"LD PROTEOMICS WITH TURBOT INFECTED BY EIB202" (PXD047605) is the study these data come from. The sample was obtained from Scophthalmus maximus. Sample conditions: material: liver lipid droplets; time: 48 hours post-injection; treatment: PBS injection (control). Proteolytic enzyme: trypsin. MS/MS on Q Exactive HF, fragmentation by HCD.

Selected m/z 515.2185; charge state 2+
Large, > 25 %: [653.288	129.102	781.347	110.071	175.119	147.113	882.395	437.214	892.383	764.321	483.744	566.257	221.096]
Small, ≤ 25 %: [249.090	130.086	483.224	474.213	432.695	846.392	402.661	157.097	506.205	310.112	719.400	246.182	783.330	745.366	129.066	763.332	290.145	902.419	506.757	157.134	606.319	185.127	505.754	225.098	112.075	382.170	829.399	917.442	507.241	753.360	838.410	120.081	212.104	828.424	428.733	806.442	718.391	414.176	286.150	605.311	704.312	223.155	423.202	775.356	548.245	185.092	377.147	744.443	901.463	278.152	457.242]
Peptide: M(ox)TQSEFDR (almost certain)
Molecular formula: C41H64N12O17S | Monoisotopic mass: 1028.4233 Da | Order taken from the database: none
Interpreted peaks: y5 at 653.288 | y6 at 781.347 | y1 at 175.119 | y7 at 882.395 | y3 at 437.214 | y6-NH3 at 764.321 | y4 at 566.257 | a2 at 221.096 | b2 at 249.090 | y7-H2O^2 at 432.695 | y6-H2O at 763.332 | y2 at 290.145 | y6-H2O^2 at 382.170 | F immonium at 120.081 | y4-H2O at 548.245 | b2-CH4SO at 185.092 | b3 at 377.147